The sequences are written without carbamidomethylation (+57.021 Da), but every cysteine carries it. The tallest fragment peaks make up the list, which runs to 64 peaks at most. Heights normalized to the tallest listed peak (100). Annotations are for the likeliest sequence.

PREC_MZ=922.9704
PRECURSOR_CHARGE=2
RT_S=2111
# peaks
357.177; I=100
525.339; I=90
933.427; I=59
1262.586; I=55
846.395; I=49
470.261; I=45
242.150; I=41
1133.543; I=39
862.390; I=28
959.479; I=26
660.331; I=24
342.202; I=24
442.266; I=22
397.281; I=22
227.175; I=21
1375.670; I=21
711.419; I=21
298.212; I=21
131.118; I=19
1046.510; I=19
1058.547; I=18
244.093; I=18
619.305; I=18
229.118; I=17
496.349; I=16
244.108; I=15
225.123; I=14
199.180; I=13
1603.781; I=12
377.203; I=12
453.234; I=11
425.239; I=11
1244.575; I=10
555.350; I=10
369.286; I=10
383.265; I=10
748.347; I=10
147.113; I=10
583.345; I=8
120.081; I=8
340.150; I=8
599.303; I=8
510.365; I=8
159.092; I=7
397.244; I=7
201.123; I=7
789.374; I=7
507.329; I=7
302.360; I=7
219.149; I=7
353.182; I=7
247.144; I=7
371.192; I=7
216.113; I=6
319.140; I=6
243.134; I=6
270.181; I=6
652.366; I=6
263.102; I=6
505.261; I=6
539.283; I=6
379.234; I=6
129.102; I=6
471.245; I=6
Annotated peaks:
y1	147.113
y3	377.203
y4	505.261
y5	619.305
y6	748.347
y7	862.390
y8	933.427
y9	1046.510
y10	1133.543
y11	1262.586
y12	1375.670
y14	1603.781
b2	242.150
b3	357.177
b4	470.261
b5	583.345
y1-18	129.102
y11-18	1244.575
b2-17	225.123
b3-17	340.150
b4-17	453.234
a4	442.266
a5	555.350
internal LI-28	199.180
internal SI	201.123
internal LI	227.175
internal DL	229.118
internal IE	243.134
internal QD	244.093
internal DLI	342.202
internal DLIE	471.245
Plausible peptides:
* LQDLIESIANENQTEK (prob. 99%)
Modified residues: none
Molecular formula: C77H129N21O31
Theoretical neutral mass: 1843.9163 Da
Mass error: +5.4 ppm
Explained intensity: 59%
Bonds covered: 13 of 15
Observed mass: 1843.926 Da
Order not shown by the fragments: L1-Q2, T14-E15

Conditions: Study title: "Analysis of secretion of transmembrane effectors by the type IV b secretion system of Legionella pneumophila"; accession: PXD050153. Sample source (organism): Legionella pneumophila. Peptides were generated by digestion with trypsin. Acquisition details: instrument Q Exactive, fragmentation HCD.